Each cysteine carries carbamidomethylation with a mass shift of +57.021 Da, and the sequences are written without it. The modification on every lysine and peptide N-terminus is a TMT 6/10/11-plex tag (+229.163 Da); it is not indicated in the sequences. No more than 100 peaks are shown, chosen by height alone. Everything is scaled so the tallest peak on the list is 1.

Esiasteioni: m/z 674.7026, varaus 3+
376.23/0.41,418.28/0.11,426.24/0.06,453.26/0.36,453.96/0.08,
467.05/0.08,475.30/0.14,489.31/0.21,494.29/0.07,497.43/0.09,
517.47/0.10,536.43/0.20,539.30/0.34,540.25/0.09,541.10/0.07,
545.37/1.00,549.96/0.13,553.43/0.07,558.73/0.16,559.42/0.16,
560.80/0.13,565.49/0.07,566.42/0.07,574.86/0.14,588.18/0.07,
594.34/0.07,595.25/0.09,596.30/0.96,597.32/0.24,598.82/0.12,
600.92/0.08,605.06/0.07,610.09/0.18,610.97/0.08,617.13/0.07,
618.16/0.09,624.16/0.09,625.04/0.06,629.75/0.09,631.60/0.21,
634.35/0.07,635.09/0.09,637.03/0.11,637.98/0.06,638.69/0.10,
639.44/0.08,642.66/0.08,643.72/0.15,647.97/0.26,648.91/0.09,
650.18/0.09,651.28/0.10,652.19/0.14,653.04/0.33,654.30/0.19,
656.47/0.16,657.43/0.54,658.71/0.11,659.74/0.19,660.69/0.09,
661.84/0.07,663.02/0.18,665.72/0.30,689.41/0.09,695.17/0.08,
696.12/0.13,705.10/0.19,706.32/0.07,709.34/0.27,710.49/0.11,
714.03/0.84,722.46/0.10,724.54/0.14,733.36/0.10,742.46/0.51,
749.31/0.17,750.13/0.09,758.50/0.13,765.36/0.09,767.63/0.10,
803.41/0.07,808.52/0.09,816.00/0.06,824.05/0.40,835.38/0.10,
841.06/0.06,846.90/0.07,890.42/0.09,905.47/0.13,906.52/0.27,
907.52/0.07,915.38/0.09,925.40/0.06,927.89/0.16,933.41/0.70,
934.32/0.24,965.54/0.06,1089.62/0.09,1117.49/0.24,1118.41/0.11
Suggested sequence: VSW[+31.9898]DPSPSPVLGYK
P(correct): 85%
Could also be: none
Molecular formula: C88[13C]8H146N18[15N]2O27 | Calculated monoisotopic mass: 2021.0875 Da | Precursor error: -0.8 ppm | Explained intensity: 49% | Backbone bonds with an ion: 9 of 13 | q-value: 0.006 | Protein match: Collagen alpha-1(XII) chain (Col12a1, Q60847) | Neutral mass: 2021.086 Da
Peak identities: 376.23 [y1 +K]; 539.30 [y2 +Y]; 596.30 [y3 +G]; 709.34 [y4 +L]; 808.52 [y5 +V]; 905.47 [y6 +P]; 453.26 [y6(2+)]; 1089.62 [y8 +PS]; 545.37 [y8(2+)]; 634.35 [b3 +VSW[+31.9898]]; 749.31 [b4 +D]; 933.41 [b6 +PS]; 1117.49 [b8 +PS]; 559.42 [b8(2+)]; 657.43 [b10(2+) +PV]; 714.03 [b11(2+) +L]; 742.46 [b12(2+) +G]; 824.05 [b13(2+) +Y]; 915.38 [b6-H2O]; 540.25 [y2 isotope]; 597.32 [y3 isotope]; 710.49 [y4 isotope]; 750.13 [b4 isotope]; 934.32 [b6 isotope]; 1118.41 [b8 isotope]

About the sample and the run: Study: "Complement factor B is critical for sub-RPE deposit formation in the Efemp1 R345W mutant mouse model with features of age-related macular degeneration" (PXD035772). The sample is from Mus musculus. Peptides were generated by digestion with trypsin. For these measurements the instrument was Orbitrap Fusion Lumos and fragmentation was done by CID. Low-resolution MS/MS; allow 0.5 m/z on fragment masses.